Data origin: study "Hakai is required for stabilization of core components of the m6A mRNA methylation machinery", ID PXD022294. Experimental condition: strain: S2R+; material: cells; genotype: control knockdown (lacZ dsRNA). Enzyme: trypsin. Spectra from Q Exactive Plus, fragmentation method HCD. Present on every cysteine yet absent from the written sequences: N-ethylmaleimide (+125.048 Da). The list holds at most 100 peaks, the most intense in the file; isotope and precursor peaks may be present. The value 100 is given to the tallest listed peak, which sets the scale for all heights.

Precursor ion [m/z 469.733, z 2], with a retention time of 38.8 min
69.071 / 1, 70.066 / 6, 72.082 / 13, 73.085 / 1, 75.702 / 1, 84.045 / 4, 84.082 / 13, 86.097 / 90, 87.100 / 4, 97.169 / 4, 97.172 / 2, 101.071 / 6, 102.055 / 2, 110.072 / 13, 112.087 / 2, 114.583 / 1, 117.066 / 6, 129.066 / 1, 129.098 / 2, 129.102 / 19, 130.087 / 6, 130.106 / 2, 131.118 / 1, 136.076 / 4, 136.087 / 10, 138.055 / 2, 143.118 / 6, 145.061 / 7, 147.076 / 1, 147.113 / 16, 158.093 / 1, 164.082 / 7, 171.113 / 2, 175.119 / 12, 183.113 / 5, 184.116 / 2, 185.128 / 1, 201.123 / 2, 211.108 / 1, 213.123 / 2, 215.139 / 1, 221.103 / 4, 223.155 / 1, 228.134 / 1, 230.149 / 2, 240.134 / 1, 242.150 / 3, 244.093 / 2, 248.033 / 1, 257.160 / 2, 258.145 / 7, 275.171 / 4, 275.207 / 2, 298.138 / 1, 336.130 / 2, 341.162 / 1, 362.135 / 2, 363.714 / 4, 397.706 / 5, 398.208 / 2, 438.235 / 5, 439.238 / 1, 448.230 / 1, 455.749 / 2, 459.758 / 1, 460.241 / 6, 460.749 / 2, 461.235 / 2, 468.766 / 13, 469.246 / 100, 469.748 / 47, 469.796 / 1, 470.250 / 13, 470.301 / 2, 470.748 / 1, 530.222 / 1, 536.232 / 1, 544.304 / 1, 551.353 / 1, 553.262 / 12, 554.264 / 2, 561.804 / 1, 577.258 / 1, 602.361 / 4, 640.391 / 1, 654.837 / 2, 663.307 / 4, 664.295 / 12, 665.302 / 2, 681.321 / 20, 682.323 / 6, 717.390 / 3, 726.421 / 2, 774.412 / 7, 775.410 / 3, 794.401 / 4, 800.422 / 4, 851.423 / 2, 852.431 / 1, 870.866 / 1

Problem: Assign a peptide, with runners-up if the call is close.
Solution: SGIQDYQK
Estimated confidence: very strong, 99%

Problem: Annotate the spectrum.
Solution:
84.045	immonium Q-NH3
84.082	immonium K-NH3
86.097	immonium L/I
87.100	immonium L/I 13C
101.071	immonium Q
117.066	a2
129.102	y1-H2O
130.087	y1-NH3
130.106	y1-H2O 13C
136.076	immonium Y
143.118	internal GI-CO
145.061	b2
147.113	y1
171.113	internal GI
230.149	a3
240.134	b3-H2O
242.150	internal IQ
244.093	internal QD
257.160	y2-H2O
258.145	b3
275.171	y2
341.162	y5++
397.706	y6++
398.208	y6++ 13C
438.235	y3
439.238	y3 13C
536.232	y4-NH3
553.262	y4
554.264	y4 13C
663.307	y5-H2O
664.295	b6
665.302	b6 13C
681.321	y5
682.323	y5 13C
794.401	y6
851.423	y7
852.431	y7 13C

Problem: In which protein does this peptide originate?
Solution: Kinesin-like protein Klp61F (Klp61F, P46863), residues 770 to 777.

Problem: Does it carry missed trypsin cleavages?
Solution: No missed sites.